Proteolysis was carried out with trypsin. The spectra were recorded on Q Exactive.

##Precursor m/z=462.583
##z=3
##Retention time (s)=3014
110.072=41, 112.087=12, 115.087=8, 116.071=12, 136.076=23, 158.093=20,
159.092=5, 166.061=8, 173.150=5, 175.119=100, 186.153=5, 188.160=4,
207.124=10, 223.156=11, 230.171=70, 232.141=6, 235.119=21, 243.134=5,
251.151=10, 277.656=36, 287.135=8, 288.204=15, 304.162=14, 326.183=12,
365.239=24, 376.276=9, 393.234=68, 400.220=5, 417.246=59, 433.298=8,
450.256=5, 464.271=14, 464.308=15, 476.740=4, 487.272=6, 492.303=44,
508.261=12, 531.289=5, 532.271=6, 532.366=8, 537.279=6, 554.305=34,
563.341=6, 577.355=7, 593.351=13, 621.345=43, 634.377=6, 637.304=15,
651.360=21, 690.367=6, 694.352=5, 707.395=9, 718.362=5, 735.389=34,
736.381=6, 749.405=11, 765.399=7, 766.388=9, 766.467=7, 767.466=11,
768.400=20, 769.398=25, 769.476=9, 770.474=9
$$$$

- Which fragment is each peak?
  175.119 is y(1)+, 230.171 is tag ion, 393.234 is b(1)+, 417.246 is y(3)+, 492.303 is b(2)+, 621.345 is b(3)+, 110.072 is H immonium, 277.656 is y(4)++, 554.305 is y(4)+, 735.389 is b(4)+, 365.239 is a(1)+, 136.076 is Y immonium, 651.360 is y(5)+, 235.119 is internal-PH, 158.093 is y(1)-NH3+, 464.308 is a(2)+, 304.162 is y(2)+, 593.351 is a(3)+, 326.183 is y(5)++, 112.087 is R-NH3 immonium, 223.156 is internal-HI-CO, 207.124 is internal-PH-CO, 251.151 is internal-HI, 707.395 is a(4)+, 287.135 is y(2)-NH3+, 765.399 is y(6)+, 537.279 is y(4)-NH3+, 718.362 is b(4)-NH3+, 400.220 is y(3)-NH3+, 243.134 is internal-IE, 476.740 is b(6)-NH3++

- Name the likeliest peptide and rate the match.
  (tmt)-YVENPHIER, 99%

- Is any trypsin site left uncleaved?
  It has none.

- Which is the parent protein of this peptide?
  Phosphatidylethanolamine N-methyltransferase (CHO2, P05374), residues 309 to 317.

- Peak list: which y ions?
  y1, y2, y3, y4, y5 and y6.

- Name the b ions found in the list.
  b1, b2, b3 and b4.